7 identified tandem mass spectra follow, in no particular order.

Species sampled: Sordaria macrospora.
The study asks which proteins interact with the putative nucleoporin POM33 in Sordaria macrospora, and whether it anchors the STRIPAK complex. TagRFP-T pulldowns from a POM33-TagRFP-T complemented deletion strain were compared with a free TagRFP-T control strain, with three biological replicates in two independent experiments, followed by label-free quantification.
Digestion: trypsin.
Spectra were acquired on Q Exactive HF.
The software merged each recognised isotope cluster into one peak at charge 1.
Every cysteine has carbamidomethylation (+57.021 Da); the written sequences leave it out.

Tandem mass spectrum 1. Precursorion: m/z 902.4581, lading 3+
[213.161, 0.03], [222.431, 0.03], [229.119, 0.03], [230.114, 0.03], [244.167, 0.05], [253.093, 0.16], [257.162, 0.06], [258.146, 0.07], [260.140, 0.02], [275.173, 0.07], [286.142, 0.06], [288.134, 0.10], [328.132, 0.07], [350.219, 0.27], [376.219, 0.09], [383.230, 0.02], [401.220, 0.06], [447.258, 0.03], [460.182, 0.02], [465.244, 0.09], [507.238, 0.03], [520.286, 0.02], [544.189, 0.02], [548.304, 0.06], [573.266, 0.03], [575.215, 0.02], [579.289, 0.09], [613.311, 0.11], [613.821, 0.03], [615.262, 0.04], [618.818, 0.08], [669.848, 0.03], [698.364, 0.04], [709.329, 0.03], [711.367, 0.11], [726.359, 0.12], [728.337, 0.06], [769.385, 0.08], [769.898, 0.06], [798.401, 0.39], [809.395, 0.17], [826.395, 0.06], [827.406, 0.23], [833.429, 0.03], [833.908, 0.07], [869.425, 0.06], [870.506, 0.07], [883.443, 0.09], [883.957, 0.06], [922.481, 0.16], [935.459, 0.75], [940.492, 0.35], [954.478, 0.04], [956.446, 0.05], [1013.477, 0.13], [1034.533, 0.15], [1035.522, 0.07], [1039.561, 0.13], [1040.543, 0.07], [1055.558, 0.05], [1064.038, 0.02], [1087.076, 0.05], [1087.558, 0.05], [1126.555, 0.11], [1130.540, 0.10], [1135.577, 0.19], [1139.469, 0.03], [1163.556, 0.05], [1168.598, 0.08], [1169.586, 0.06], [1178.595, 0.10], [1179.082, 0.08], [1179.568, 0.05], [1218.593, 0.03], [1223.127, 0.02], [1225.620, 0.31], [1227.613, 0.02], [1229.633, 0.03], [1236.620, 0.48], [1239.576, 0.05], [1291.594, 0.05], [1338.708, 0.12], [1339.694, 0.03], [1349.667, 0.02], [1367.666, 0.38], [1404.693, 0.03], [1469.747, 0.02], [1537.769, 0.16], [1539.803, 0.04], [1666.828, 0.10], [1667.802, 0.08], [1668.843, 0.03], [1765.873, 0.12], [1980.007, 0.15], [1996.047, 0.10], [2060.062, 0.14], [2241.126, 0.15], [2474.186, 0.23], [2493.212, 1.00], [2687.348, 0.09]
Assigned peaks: b2 at 213.161; int(VE) at 229.119; int(TQ) at 230.114; int(HD) at 253.093; y2-18 at 257.162; y2-17 at 258.146; y2 at 275.173; int(VEG) at 286.142; b3 at 350.219; y3 at 376.219; y4 at 447.258; b4 at 465.244; b9^2+ at 520.286; y5 at 548.304; b5 at 579.289; b11^2+ at 613.311; y11^2+ at 618.818; b12^2+ at 669.848; a6 at 698.364; b6-17 at 709.329; y6 at 711.367; b6 at 726.359; y14^2+ at 769.385; y7 at 798.401; b7-18 at 809.395; b7 at 827.406; y15^2+ at 833.908; y16^2+ at 883.443; b8-18 at 922.481; y8 at 935.459; b8 at 940.492; b17^2+ at 954.478; y9 at 1034.533; b9 at 1039.561; y19^2+ at 1064.038; y10 at 1135.577; b10 at 1168.598; y21-18^2+ at 1169.586; y21^2+ at 1178.595; b11 at 1225.620; y11 at 1236.620; b12 at 1338.708; y12-18 at 1349.667; y12 at 1367.666; b13 at 1469.747; y14 at 1537.769; y15 at 1666.828; y16 at 1765.873; y18 at 1980.007; y20 at 2241.126; y22 at 2493.212
Plausible peptides:
- VIHDNFTIVEGLMTTVHSYTATQK (99%)

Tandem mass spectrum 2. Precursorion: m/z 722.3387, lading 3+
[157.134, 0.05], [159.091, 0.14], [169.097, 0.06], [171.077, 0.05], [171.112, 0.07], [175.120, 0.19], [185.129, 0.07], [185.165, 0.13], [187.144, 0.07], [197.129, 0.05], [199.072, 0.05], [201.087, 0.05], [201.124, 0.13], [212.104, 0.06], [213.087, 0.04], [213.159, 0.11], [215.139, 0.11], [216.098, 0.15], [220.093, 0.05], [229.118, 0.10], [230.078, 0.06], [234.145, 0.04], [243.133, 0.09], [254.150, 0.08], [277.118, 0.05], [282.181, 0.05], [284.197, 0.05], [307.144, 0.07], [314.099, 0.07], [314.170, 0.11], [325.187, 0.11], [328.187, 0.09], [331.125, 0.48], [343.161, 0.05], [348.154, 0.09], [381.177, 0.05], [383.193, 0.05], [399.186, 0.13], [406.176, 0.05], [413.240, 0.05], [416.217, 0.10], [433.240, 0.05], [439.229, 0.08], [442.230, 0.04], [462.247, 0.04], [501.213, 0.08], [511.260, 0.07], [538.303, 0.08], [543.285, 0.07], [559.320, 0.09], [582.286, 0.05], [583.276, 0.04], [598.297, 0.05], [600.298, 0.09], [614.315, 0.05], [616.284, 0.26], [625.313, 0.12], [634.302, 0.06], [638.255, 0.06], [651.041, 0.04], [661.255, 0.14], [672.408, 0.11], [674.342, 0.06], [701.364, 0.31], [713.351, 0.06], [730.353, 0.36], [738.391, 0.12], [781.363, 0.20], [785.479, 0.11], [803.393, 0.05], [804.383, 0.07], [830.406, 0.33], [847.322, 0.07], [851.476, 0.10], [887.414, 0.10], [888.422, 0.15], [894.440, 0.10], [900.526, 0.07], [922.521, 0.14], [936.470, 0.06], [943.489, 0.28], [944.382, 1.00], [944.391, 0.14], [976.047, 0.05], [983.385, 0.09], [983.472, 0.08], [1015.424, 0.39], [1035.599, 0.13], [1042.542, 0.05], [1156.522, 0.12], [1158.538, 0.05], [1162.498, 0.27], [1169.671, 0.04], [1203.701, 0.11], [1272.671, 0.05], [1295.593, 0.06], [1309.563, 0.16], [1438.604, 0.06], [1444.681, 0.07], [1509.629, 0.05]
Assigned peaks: imm. W at 159.091; b2-17 at 199.072; b2 at 216.098; int(VLA) at 284.197; y2 at 307.144; b3-17 at 314.099; int(LAE) at 314.170; int(DIV) at 328.187; b3 at 331.125; int(NDI) at 343.161; int(AEF) at 348.154; int(VLAE) at 413.240; int(NDIV) at 442.230; int(PWCGH) at 638.255; y5 at 661.255; y7 at 944.391; y8 at 1015.424; y9 at 1162.498; y10 at 1309.563; y11 at 1438.604; y12 at 1509.629
Plausible peptides:
- TNDIVLAEFFAPWCGHCK (99%)

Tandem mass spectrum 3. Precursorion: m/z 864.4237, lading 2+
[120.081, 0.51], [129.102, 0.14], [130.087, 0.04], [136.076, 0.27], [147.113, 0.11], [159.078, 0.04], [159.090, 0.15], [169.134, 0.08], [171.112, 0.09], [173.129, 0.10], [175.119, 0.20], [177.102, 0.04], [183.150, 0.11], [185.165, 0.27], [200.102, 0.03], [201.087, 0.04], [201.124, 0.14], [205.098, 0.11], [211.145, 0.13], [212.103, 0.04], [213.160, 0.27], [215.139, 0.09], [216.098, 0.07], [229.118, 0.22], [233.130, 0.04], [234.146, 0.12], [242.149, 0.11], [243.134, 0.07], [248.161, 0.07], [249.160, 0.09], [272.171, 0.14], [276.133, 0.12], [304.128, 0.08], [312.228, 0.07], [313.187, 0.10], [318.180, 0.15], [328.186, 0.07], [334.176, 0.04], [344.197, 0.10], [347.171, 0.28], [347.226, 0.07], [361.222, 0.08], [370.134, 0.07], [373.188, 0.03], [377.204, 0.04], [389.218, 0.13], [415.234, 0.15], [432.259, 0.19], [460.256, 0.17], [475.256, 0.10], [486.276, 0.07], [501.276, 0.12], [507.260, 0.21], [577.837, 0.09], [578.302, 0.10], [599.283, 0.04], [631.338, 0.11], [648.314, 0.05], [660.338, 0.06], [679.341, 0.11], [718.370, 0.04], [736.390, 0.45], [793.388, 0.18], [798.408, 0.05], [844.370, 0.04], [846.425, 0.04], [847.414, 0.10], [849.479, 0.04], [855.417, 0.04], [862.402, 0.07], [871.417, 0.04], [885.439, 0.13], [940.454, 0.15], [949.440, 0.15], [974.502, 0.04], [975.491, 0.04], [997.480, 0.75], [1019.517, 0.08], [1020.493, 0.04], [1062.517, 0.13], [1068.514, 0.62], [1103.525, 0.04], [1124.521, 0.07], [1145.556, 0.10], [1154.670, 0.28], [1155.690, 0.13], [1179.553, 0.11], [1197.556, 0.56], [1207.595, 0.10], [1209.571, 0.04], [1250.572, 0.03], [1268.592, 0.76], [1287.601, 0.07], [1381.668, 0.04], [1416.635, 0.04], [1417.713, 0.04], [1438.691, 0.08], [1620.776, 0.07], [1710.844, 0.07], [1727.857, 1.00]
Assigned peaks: imm. F at 120.081; y1-18 at 129.102; y1-17 at 130.087; y1 at 147.113; y2 at 234.146; int(GLA) at 242.149; int(AFG) at 276.133; int(FGL) at 318.180; b4 at 347.171; y3 at 347.226; int(AFGL) at 389.218; a5 at 432.259; b5 at 460.256; y4 at 507.260; y5 at 578.302; y11^2+ at 599.283; b7 at 660.338; y6 at 679.341; y7 at 793.388; p-18^2+ at 855.417; y8 at 940.454; y9 at 997.480; y10 at 1068.514; y11-18 at 1179.553; y11 at 1197.556; y12-18 at 1250.572; y12 at 1268.592; y13 at 1381.668; y14 at 1438.691
Plausible peptides:
- AAFGLAEAGFNTACISK (99%)

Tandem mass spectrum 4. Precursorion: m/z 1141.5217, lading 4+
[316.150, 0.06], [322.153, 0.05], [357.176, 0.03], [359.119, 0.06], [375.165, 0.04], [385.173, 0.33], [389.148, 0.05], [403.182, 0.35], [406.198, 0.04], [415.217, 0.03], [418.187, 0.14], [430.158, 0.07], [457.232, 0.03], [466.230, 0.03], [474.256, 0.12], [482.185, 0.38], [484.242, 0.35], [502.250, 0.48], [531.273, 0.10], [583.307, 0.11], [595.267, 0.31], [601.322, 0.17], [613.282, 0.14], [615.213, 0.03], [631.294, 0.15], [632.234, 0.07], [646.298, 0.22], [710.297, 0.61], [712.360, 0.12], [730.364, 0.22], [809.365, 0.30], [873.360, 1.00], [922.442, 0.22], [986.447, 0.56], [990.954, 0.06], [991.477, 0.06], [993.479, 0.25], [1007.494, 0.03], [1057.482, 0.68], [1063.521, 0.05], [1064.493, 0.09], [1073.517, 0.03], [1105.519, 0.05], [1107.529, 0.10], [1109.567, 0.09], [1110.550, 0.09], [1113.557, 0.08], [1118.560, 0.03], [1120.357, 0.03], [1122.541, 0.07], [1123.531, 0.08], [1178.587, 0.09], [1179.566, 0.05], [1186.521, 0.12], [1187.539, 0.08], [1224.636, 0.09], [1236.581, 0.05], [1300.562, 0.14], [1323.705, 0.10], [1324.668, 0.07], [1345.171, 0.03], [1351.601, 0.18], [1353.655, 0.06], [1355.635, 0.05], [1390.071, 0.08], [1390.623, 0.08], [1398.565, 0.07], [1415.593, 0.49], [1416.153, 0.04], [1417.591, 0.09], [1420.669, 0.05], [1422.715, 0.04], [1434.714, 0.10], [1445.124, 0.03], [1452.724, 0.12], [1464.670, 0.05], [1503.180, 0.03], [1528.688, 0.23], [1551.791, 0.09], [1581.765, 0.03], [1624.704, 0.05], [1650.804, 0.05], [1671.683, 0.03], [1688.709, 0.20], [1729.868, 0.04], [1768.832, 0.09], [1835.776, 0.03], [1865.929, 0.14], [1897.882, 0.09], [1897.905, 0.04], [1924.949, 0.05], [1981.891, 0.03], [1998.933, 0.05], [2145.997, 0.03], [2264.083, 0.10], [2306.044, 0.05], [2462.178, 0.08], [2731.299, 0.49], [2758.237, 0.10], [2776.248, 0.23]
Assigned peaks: int(DTV) at 316.150; y2 at 322.153; int(DNE) at 359.119; int(PYN) at 375.165; b4-18 at 385.173; int(CID) at 389.148; b4 at 403.182; int(DTVV) at 415.217; y3-64 at 418.187; int(DNEA) at 430.158; a5 at 474.256; y3 at 482.185; b5-18 at 484.242; b5 at 502.250; y4-64 at 531.273; b6-18 at 583.307; y4 at 595.267; b6 at 601.322; y5-64 at 646.298; y5 at 710.297; b7-18 at 712.360; b7 at 730.364; y6-64 at 809.365; y6 at 873.360; y7-64 at 922.442; y7 at 986.447; y8-64 at 993.479; y8 at 1057.482; y9 at 1186.521; y10 at 1300.562; y11-64 at 1351.601; b25-18^2+ at 1355.635; y11-17 at 1398.565; y11 at 1415.593; y23-17^2+ at 1417.591; y12-64 at 1464.670; y12 at 1528.688; y13-64 at 1624.704; y13-17 at 1671.683; y13 at 1688.709; y14 at 1835.776; y33^2+ at 1981.891
Plausible peptides:
- VSDTVVEPYNATLSVHQLVENSDETFCIDNEALYDICM[Oxidation]R (90%)

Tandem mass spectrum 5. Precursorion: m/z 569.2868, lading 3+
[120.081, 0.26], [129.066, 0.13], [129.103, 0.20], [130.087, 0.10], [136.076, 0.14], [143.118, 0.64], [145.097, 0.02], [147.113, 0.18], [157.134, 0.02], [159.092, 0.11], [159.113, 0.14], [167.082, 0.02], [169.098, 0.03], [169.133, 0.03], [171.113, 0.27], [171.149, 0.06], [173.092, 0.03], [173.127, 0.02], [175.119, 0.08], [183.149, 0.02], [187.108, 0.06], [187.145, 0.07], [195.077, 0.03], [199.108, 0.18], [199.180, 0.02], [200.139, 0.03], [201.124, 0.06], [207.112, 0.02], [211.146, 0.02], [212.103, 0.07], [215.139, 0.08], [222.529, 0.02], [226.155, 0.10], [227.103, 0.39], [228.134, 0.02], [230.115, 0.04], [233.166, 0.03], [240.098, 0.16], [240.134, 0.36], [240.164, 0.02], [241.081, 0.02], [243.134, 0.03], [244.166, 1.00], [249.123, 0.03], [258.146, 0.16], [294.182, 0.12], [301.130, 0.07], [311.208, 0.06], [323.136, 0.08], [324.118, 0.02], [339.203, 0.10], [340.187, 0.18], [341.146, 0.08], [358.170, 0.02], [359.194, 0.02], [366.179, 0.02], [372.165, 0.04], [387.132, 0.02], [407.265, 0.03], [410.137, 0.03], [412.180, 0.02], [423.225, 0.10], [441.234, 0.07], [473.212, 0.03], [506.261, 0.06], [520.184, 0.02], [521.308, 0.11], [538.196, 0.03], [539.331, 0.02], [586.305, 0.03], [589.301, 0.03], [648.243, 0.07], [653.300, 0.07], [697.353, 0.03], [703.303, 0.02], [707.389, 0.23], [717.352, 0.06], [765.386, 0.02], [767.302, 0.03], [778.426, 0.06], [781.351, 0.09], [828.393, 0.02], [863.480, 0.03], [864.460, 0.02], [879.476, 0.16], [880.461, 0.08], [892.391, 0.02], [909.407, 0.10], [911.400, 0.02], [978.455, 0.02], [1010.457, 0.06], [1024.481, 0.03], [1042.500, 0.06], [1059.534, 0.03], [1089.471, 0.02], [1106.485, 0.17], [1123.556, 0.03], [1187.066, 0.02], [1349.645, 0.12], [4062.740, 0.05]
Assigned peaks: imm. F at 120.081; y1-18 at 129.103; y1-17 at 130.087; a2 at 143.118; y1 at 147.113; int(VS-28) at 159.113; int(VS-18) at 169.098; b2 at 171.113; int(VS) at 187.108; int(LT-28) at 187.145; int(PE-28) at 199.108; int(TQ-18) at 212.103; int(LT) at 215.139; y2-18 at 226.155; int(PE) at 227.103; int(TQ) at 230.115; b3-18 at 240.134; int(EL) at 243.134; y2 at 244.166; b3 at 258.146; b4-18 at 339.203; int(PEL) at 340.187; int(TQQ) at 358.170; y3 at 359.194; int(M[Oxidation]FD) at 410.137; int(PELT) at 441.234; y4 at 506.261; int(QM[Oxidation]FD) at 538.196; y5-64 at 589.301; y5 at 653.300; int(PELTQQ) at 697.353; y6 at 781.351; y7-17 at 892.391; y7 at 909.407; y8 at 1010.457; y9 at 1123.556; y11 at 1349.645
Plausible peptides:
- AVSVPELTQQM[Oxidation]FDPK (99%)

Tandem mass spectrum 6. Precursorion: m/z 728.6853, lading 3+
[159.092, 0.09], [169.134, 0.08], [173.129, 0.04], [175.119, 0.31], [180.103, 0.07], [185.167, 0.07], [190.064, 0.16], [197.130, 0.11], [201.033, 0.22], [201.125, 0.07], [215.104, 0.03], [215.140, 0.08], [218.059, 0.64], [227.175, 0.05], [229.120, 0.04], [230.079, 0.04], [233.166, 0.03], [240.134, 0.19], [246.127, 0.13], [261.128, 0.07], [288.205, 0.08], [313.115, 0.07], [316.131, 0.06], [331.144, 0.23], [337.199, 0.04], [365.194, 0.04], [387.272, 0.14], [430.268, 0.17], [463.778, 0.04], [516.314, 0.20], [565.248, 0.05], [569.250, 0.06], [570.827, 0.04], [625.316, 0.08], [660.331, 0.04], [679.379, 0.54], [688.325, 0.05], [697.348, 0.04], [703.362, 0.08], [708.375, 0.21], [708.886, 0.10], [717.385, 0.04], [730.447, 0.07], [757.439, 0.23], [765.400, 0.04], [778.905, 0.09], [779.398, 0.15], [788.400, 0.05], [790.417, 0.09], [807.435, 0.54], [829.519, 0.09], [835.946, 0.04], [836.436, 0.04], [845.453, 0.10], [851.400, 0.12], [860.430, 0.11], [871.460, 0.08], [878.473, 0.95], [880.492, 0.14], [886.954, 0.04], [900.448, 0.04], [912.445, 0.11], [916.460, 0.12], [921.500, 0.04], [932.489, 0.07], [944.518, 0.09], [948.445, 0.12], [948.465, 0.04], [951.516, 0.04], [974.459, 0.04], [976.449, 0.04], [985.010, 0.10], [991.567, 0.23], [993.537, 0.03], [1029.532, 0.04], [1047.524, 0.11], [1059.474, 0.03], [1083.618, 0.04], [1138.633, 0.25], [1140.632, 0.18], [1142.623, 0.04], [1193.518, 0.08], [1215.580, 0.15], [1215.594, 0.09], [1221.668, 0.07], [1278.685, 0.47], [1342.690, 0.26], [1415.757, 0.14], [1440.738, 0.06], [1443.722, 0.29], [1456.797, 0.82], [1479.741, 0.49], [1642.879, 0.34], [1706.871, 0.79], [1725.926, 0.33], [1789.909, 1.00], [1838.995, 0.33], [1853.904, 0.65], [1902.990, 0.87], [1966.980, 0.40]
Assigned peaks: y1 at 175.119; a2 at 190.064; int(EV-28) at 201.125; b2 at 218.059; int(EV) at 229.120; int(LM[Oxidation]) at 261.128; y2 at 288.205; b3 at 331.144; int(GGIH) at 365.194; y3 at 387.272; y4 at 516.314; y5 at 679.379; y13-17^2+ at 788.400; y6-17 at 790.417; y6 at 807.435; y7 at 878.473; y8 at 991.567; y9 at 1138.633; y10-64 at 1221.668; y11-64 at 1278.685; y11 at 1342.690; y12 at 1479.741; y15-64 at 1642.879; y15 at 1706.871; y16-64 at 1789.909; y16 at 1853.904; y17-64 at 1902.990; y17 at 1966.980
Plausible peptides:
- GCLM[Oxidation]GGIHGM[Oxidation]FLAQYEVLR (99%)

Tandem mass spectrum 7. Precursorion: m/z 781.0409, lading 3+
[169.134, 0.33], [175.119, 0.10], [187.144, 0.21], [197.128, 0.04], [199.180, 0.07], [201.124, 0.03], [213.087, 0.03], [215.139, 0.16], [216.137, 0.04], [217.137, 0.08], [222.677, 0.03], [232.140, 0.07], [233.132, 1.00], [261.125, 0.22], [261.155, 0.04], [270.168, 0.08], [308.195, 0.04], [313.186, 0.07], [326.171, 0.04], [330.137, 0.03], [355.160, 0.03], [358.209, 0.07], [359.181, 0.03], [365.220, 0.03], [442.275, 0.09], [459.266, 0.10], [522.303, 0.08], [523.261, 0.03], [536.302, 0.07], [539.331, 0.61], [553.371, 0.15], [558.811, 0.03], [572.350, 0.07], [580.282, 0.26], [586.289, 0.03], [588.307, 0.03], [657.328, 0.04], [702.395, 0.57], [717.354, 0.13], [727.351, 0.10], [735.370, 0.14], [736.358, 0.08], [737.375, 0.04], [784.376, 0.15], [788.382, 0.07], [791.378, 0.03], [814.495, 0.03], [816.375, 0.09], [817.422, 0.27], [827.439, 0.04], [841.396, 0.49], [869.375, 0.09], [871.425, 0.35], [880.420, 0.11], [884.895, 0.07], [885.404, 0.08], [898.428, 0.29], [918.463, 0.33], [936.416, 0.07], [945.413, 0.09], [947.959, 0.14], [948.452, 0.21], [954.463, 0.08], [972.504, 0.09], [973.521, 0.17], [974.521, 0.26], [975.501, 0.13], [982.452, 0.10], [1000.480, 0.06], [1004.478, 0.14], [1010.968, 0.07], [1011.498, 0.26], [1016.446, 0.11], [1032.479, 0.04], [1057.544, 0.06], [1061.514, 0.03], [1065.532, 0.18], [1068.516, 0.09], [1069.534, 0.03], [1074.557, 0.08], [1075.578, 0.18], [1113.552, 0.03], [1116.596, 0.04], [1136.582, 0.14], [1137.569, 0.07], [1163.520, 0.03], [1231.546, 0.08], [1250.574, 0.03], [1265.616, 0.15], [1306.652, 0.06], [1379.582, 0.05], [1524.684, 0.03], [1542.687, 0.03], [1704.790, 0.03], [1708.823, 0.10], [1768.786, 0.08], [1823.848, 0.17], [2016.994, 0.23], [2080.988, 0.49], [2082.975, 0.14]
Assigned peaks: y1 at 175.119; b2-64 at 197.128; y2 at 232.140; a2 at 233.132; b2 at 261.125; y5^2+ at 270.168; int(PPL) at 308.195; int(PSK) at 313.186; int(PPLG) at 365.220; y4 at 442.275; y5-17 at 522.303; y5 at 539.331; y6 at 702.395; y7 at 817.422; y15^2+ at 884.895; y15^2+ isotope at 885.404; y8 at 918.463; y18-17^2+ at 1032.479; y9 at 1065.532; y10 at 1136.582; y11 at 1265.616; b13 at 1524.684; y15-64 at 1704.790; y15 at 1768.786; y18 at 2080.988
Plausible peptides:
- M[Oxidation]IPSKPM[Oxidation]CVEAFTDYPPLGR (99%)